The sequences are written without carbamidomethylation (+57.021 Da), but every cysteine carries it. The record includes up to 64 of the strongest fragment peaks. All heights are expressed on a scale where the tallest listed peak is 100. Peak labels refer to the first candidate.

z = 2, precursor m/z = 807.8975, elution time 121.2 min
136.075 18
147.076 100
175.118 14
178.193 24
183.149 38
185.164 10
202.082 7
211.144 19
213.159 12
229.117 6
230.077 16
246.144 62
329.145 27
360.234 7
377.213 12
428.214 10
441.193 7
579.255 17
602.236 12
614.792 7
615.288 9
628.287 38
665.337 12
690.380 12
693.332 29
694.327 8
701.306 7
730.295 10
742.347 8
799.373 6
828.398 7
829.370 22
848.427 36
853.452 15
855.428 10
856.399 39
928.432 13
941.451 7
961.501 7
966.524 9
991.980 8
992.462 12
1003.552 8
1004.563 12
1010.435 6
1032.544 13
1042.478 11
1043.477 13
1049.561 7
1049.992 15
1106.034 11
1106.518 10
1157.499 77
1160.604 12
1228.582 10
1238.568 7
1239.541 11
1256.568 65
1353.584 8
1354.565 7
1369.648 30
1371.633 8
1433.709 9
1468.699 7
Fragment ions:
ion	m/z
y1 +Q	147.076
y2 +V	246.144
b2 +ND	230.077
b3 +V	329.145
b4 +V	428.214
b6 +QH	693.332
b7 +Y	856.399
b8 +W	1042.478
b9 +D	1157.499
b9++	579.255
b10 +V	1256.568
b11 +L	1369.648
b12 +V	1468.699
y2-NH3	229.117
b10-H2O	1238.568
b10-NH3	1239.541
a2	202.082
a6	665.337
a7	828.398
parent-NH3++	799.373
int(VL-CO)	185.164
int(VL)	213.159
int(HYWD)	602.236
Imm-Y	136.075
b8 iso1	1043.477
Call: NDVVQHYWDVLVQ
Confidence in the match: 99%
Modifications: none; Elemental formula: C74H107N19O22; Calculated monoisotopic mass: 1613.7838 Da; Explained intensity: 55%; Bonds covered: 10 of 12; Protein match: Lysosome-associated membrane glycoprotein 2 (LAMP2, P13473); Species: Homo sapiens; Termini: one end was not made by the enzyme; Stretches of unproven order: N1-D2, Q5-H6

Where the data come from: Organism: Homo sapiens. Conditions of this sample: material: retinal pigment epithelium, organelle-enriched fraction; clinical group: early AMD (Minnesota Grading System stage 2). Digest: trypsin. Data were collected on Orbitrap Fusion Lumos.